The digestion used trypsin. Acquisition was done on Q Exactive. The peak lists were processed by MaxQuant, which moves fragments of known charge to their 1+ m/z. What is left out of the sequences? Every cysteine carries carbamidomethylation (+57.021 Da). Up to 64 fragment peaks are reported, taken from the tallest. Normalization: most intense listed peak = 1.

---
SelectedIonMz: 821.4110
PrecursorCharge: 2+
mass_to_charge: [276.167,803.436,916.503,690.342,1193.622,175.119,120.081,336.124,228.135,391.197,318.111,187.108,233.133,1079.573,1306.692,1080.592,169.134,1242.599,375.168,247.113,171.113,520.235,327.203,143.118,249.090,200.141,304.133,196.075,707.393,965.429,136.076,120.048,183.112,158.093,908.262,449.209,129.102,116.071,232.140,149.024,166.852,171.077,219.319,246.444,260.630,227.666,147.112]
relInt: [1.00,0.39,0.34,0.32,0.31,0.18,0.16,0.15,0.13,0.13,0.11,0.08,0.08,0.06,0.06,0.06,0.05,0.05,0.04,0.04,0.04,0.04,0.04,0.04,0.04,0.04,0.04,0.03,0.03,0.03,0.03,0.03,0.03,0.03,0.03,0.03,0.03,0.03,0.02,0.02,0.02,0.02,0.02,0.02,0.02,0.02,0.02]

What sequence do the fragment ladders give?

Neutral precursor mass: 1640.807 Da, from m/z 821.4110 at charge 2+.

Start at 19.018 (water plus a proton) and follow the y series from the C-terminus:
y1 175.119: +156.101 = R
y2 276.167: +101.048 = T
y3 391.197: +115.030 = D
y4 520.235: +129.038 = E
y6 690.342: +170.107 = a gap (could be A + V, or G + L/I, in either order)
y7 803.436: +113.094 = L/I
y8 916.503: +113.067 = L/I
y9 1079.573: +163.070 = Y
y10 1193.622: +114.049 = N
y11 1306.692: +113.070 = L/I
Delta (MH+ - last y): 335.12 = unidentified residues

b fragments, read from the N-terminus, starting with one proton (1.007):
b ion 336.124: +335.117 = unidentified residues
b ion 449.209: +113.085 = L/I

Putting the steps together: {335.117}LNYLL{170.107}EDTR. This is not a full sequence. L = Leu or Ile.

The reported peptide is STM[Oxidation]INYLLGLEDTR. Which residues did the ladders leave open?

335.117: STM[Oxidation], 335.115 by calculation
170.107: GL, 170.106 by calculation
The peptide's calculated mass is 1640.808 Da.

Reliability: high, 99%
Fragment matches: imm Y (136.076), int(LG-CO) (143.118), y1-NH3 (158.093), b2-H2O (171.077), int(LG) (171.113), y1 (175.119), int(IN-CO) (200.141), int(IN) (228.135), int(TM[Oxidation]) (249.090), y2 (276.167), b3-H2O (318.111), b3 (336.124), int(M[Oxidation]IN) (375.168), y3 (391.197), b4 (449.209), y4 (520.235), y6 (690.342), y7 (803.436), y8 (916.503), y9 (1079.573), y10 (1193.622), y11 (1306.692)